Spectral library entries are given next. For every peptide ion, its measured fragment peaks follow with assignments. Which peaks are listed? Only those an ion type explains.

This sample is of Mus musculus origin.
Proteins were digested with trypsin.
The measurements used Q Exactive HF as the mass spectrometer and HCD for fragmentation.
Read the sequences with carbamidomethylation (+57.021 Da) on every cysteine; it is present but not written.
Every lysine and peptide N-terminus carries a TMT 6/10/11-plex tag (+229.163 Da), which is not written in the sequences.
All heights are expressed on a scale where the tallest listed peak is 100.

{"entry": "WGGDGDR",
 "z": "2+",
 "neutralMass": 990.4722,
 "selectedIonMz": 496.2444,
 "ions": [[157.109, 3, "y1-H2O"], [158.093, 49, "y1-NH3"], [159.092, 3, "imm. W"], [175.119, 100, "y1"], [230.171, 92, "cleaved tag"], [273.120, 3, "y2-NH3"], [330.141, 8, "y3-NH3"], [347.168, 57, "y3"], [388.255, 8, "a1"], [416.249, 9, "b1"], [473.271, 2, "b2"], [502.297, 2, "a3"], [530.293, 7, "b3"], [559.211, 8, "y6-NH3"], [576.237, 9, "y6"], [645.320, 21, "b4"], [702.342, 6, "b5"], [817.368, 7, "b6"]]}
Confidence: 95%

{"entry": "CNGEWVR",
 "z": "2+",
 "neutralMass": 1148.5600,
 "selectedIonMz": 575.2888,
 "ions": [[157.109, 3, "y1-H2O"], [158.093, 29, "y1-NH3"], [159.092, 69, "imm. W"], [175.119, 100, "y1"], [230.170, 83, "cleaved tag"], [257.161, 7, "y2-NH3"], [274.188, 4, "y2"], [286.155, 6, "y4-H2O++"], [301.114, 9, "internal-NGE"], [362.206, 13, "a1"], [390.201, 10, "b1"], [443.241, 12, "y3-NH3"], [460.266, 23, "y3"], [476.249, 3, "a2"], [487.193, 4, "internal-NGEW"], [504.244, 10, "b2"], [533.271, 3, "a3"], [561.266, 22, "b3"], [646.331, 3, "y5"], [662.314, 36, "a4"], [690.309, 75, "b4"], [743.346, 3, "y6-NH3"], [760.374, 10, "y6"], [848.392, 15, "a5"], [876.387, 15, "b5"]]}
Confidence: 99%

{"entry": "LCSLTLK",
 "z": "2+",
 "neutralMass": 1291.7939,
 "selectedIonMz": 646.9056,
 "ions": [[133.043, 2, "imm. C(cam)"], [230.170, 100, "cleaved tag"], [315.259, 23, "a1"], [343.254, 26, "b1"], [376.276, 32, "y1"], [489.360, 11, "y2"], [503.285, 15, "b2"], [562.322, 3, "a3"], [590.318, 21, "b3"], [590.407, 13, "y3"], [675.406, 11, "a4"], [685.389, 3, "b4-H2O"], [703.403, 6, "b4"], [703.491, 3, "y4"], [804.450, 9, "b5"], [917.531, 3, "b6"], [950.552, 13, "y6"]]}
Confidence: 99%

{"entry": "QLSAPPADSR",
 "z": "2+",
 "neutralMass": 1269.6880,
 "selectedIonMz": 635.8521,
 "ions": [[158.092, 11, "y1-NH3"], [175.119, 18, "y1"], [195.113, 1, "internal-PP"], [230.170, 39, "cleaved tag"], [244.141, 4, "y2-H2O"], [245.125, 9, "y2-NH3"], [262.151, 100, "y2"], [266.150, 5, "internal-APP"], [284.124, 6, "internal-PAD"], [330.233, 11, "a1"], [358.228, 23, "b1"], [371.156, 1, "internal-PADS"], [377.178, 2, "y3"], [381.177, 13, "internal-PPAD"], [443.318, 2, "a2"], [471.313, 12, "b2"], [540.335, 6, "b3-H2O"], [545.269, 2, "y5"], [558.345, 23, "b3"], [601.387, 5, "a4"], [611.370, 7, "b4-H2O"], [625.294, 6, "y6-NH3"], [629.383, 20, "b4"], [642.322, 8, "y6"], [713.357, 4, "y7"], [800.390, 7, "y8"], [913.472, 6, "y9"], [1009.551, 2, "b8"]]}
Confidence: 99%

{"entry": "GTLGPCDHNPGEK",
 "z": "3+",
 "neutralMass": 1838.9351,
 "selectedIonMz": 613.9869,
 "ions": [[133.043, 1, "imm. C(cam)"], [155.082, 6, "internal-GP"], [224.114, 3, "internal-HN-CO"], [225.098, 15, "internal-DH-CO"], [230.096, 2, "internal-PC-CO"], [230.170, 73, "cleaved tag"], [252.109, 15, "internal-HN"], [253.093, 8, "internal-DH"], [258.091, 4, "internal-PC"], [259.197, 2, "a1"], [284.124, 3, "internal-PGE"], [287.191, 7, "b1"], [315.111, 2, "internal-GPC"], [330.200, 2, "y4++"], [360.244, 9, "a2"], [367.136, 4, "internal-DHN"], [370.229, 2, "b2-H2O"], [373.117, 11, "internal-PCD"], [376.275, 47, "y1"], [388.239, 28, "b2"], [413.123, 1, "internal-CDH"], [430.139, 6, "internal-GPCD"], [473.329, 14, "a3"], [483.313, 1, "b3-H2O"], [487.308, 4, "y2-H2O"], [501.324, 40, "b3"], [505.319, 16, "y2"], [530.351, 3, "a4"], [534.260, 4, "b8++"], [544.329, 5, "y3-H2O"], [558.345, 80, "b4"], [562.340, 31, "y3"], [591.283, 4, "b9++"], [624.219, 1, "internal-PCDHN"], [641.383, 4, "y4-H2O"], [655.398, 3, "b5"], [659.393, 100, "y4"], [756.411, 3, "y5-NH3"], [773.436, 11, "y5"], [787.434, 13, "a6"], [815.430, 11, "b6"], [912.446, 2, "b7-H2O"], [930.456, 69, "b7"], [1067.517, 2, "b8"]]}
Confidence: 99%

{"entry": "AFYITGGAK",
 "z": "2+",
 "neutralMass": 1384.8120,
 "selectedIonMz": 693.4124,
 "ions": [[120.081, 5, "imm. F"], [136.076, 4, "imm. Y"], [230.171, 100, "cleaved tag"], [273.212, 14, "a1"], [301.207, 31, "b1"], [376.275, 18, "y1"], [420.281, 15, "a2"], [447.313, 4, "y2"], [448.276, 38, "b2"], [504.336, 3, "y3"], [561.355, 16, "y4"], [583.344, 17, "a3"], [611.340, 27, "b3"], [662.404, 20, "y5"], [724.424, 5, "b4"], [775.489, 4, "y6"], [938.550, 5, "y7"], [939.512, 4, "b7"], [1085.613, 3, "y8"]]}
Confidence: 99%